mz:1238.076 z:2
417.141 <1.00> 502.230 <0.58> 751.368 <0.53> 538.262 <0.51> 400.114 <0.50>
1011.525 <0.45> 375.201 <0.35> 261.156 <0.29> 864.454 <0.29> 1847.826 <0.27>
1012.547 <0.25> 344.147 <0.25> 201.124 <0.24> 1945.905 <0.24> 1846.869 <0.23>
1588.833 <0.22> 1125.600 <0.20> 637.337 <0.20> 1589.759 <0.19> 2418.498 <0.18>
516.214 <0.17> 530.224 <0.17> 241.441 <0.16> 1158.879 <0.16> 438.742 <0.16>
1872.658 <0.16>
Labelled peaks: y(2) 261.156 | int(DDI) 344.147 | y(3) 375.201 | b(3) 417.141 | a(4) 502.230 | b(4) 530.224 | y(4) 538.262 | y(5) 637.337 | y(6) 751.368 | y(7) 864.454 | y(8) 1011.525 | y(15) 1846.869 | y(16) 1945.905
Proposed sequence: WDDIVEEDDSFIFLNVYNNK [99%]
Modified residues: none; Calculated monoisotopic mass: 2474.1278 Da; Intensity explained: 64%; Measured neutral mass: 2474.137 Da; Stretches of unproven order: W1-D3, E6-I12, N19-K20

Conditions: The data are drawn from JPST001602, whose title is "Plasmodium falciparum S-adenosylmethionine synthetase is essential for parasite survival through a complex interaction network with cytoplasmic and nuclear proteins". Sample conditions: organism: Plasmodium falciparum; strain: NF54; extract: streptavidin pull-down of biotinylated proteins; method: nanoLC-MS/MS Orbitrap Exploris 480 DDA positive mode. The protease here was trypsin. The experiment used HCD for fragmentation.